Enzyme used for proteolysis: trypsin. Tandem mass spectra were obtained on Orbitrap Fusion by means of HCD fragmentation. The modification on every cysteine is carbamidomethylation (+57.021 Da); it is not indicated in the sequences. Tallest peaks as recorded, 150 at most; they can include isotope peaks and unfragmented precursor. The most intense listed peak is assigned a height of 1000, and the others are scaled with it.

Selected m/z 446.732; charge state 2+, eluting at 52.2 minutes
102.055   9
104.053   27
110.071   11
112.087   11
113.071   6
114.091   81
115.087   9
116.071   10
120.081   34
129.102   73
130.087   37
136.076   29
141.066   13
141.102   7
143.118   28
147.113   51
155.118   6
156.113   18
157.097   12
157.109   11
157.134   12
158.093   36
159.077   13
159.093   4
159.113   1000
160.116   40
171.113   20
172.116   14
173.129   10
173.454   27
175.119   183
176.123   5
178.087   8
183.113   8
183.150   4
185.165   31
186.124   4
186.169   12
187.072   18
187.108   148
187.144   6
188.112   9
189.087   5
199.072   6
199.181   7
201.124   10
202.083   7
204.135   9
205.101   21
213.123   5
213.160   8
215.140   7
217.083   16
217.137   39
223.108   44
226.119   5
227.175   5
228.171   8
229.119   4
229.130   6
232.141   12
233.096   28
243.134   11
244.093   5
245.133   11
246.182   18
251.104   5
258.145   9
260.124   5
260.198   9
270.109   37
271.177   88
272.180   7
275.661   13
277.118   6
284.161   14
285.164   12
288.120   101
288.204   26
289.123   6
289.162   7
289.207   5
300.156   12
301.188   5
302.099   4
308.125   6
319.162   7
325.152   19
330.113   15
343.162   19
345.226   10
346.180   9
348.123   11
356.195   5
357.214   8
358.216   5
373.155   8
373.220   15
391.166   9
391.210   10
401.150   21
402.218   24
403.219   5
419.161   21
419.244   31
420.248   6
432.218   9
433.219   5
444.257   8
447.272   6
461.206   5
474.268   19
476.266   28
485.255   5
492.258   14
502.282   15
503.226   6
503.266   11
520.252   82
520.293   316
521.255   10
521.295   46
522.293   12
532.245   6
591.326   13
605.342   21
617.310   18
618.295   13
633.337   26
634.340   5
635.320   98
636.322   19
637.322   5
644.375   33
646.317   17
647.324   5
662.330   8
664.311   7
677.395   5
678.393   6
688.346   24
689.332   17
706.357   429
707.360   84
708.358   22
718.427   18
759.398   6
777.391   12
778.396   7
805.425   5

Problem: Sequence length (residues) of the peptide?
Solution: Peptide length = 8 residues.

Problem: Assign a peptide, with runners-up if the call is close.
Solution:
* SVADTMLR	0.99

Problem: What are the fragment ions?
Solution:
175.119 y1
288.204 y2
419.244 y3
520.293 y4
635.320 y5
706.357 y6
805.425 y7
187.108 b2
258.145 b3
157.109 y1-H2O
158.093 y1-NH3
271.177 y2-NH3
402.218 y3-NH3
502.282 y4-H2O
503.266 y4-NH3
617.310 y5-H2O
618.295 y5-NH3
688.346 y6-H2O
689.332 y6-NH3
159.113 a2
143.118 int(VA-CO)
159.077 int(AD-CO)
171.113 int(VA)
187.072 int(AD)
189.087 int(DT-CO)
199.072 int(DT-H2O)
205.101 int(TM-CO)
217.083 int(DT)
217.137 int(ML-CO)
233.096 int(TM)
245.133 int(ML)
270.109 int(ADT-H2O)
288.120 int(ADT)
330.113 int(DTM-H2O)
346.180 int(TML)
348.123 int(DTM)
419.161 int(ADTM)
461.206 int(DTML)
104.053 M immonium
112.087 R-NH3 immonium
160.116 a2 isotope
176.123 y1 isotope
188.112 b2 isotope
272.180 y2-NH3 isotope
289.123 int(ADT) isotope
289.207 y2 isotope
403.219 y3-NH3 isotope
420.248 y3 isotope
521.295 y4 isotope
636.322 y5 isotope
637.322 y5 2nd isotope
707.360 y6 isotope
708.358 y6 2nd isotope

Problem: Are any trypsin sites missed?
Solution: None were missed.